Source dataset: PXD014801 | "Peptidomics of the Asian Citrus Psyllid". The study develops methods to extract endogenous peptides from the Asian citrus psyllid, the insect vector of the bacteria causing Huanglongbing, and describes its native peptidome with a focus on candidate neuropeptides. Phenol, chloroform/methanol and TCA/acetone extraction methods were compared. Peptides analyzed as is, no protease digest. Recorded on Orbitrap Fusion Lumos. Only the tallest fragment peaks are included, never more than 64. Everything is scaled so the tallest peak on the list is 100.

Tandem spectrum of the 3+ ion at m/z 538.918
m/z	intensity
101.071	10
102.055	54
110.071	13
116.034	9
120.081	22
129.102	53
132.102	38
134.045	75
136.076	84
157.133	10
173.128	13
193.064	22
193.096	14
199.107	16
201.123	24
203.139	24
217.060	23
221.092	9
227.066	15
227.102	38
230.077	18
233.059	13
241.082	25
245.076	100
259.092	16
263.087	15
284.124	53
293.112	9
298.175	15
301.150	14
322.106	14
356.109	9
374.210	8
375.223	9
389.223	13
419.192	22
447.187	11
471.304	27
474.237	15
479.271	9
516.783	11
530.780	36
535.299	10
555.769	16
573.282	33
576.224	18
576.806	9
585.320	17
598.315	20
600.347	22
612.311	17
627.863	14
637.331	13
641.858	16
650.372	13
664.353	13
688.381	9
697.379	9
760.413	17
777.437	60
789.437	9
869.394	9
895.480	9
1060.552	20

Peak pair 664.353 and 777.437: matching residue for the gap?
Subtraction gives 113.084, which matches the residue mass of leucine or isoleucine (L/I) (113.084).

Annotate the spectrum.
134.045 → y1
263.087 → y2
479.271 → b4
664.353 → b6
777.437 → b7
389.223 → b7++
1060.552 → b10
530.780 → b10++
612.311 → b11++
116.034 → y1-H2O
245.076 → y2-H2O
760.413 → b7-NH3
284.124 → int PEG
447.187 → int PEGY
102.055 → imm(E)
110.071 → imm(H)
136.076 → imm(Y)

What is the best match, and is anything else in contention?
NKHVNALPEGYEED (near certain)